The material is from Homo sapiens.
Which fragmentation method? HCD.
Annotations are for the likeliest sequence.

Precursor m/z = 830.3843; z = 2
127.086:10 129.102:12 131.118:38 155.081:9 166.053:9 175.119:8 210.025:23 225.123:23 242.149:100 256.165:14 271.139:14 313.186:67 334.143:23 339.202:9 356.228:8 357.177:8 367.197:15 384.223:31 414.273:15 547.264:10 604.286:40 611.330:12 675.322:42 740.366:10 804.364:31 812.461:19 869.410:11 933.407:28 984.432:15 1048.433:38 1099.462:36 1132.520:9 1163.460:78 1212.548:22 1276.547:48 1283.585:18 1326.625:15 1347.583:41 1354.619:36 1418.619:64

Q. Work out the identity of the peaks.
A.
ion	m/z
y1	166.053
b2-17	225.123
b2	242.149
int. AAL	256.165
int. QAA	271.139
b3	313.186
y3	334.143
a4	356.228
b4-17	367.197
b4	384.223
y5	547.264
y6	604.286
y7	675.322
y8-64	740.366
y8	804.364
y9-64	869.410
y9	933.407
y10-64	984.432
y10	1048.433
y11-64	1099.462
y11	1163.460
y12-64	1212.548
y12	1276.547
y13-64	1283.585
b13	1326.625
y13	1347.583
y14-64	1354.619
y14	1418.619

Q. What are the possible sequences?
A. LQAALDDEEAGGRPAM(ox) - 0.99

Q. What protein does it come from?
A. Heterogeneous nuclear ribonucleoprotein U (HNRNPU, Q00839), residues 38 to 53.

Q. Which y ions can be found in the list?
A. y1, y3, y5, y6, y7, y8, y9, y10, y11, y12, y13 and y14.